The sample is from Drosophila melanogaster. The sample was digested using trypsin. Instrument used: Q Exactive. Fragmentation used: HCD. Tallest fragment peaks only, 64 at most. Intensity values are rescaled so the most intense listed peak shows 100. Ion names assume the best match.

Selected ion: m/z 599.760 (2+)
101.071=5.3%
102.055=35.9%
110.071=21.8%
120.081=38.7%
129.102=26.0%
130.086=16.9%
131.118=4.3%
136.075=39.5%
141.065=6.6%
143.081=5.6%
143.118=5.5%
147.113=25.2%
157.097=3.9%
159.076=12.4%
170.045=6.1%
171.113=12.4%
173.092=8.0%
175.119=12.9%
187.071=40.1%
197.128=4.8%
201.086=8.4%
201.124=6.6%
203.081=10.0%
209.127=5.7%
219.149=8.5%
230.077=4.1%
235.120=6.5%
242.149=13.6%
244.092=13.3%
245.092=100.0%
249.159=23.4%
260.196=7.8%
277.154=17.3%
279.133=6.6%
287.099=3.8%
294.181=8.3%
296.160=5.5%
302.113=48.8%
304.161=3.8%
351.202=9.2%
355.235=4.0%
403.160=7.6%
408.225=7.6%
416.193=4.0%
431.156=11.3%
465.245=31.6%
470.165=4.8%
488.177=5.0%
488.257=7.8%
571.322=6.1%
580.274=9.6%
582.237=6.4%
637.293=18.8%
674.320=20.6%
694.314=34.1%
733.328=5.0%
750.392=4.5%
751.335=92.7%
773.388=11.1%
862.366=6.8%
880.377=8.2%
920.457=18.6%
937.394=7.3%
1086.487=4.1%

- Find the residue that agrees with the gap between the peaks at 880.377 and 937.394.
  Spacing 57.017 -> glycine (G), residue mass 57.021.

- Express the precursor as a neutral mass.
  Neutral mass: 1197.505 Da; formula: (m/z − 1.00728) × 2.

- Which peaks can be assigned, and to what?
  y_1+ at 147.113; y_2+ at 294.181; y_3+ at 351.202; y_4+ at 408.225; y_5+ at 465.245; y_6+ at 580.274; y_7+ at 637.293; y_8+ at 694.314; y_9+ at 751.335; y_10+ at 880.377; y_11+ at 937.394; y_1-H2O+ at 129.102; y_1-NH3+ at 130.086; y_2-NH3+ at 277.154; y_9-H2O+ at 733.328; y_10-H2O+ at 862.366; b_2-NH3+ at 245.092; b_3-NH3+ at 302.113; b_4-NH3+ at 431.156; b_5-NH3+ at 488.177; int(GE-CO) at 159.076; int(GE) at 187.071; int(GGD) at 230.077; int(GEG) at 244.092; int(GGGD) at 287.099; imm E at 102.055; imm F at 120.081

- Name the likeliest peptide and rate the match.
  FNGEGGGDGGGFK
P(correct): 0.99
Next best: none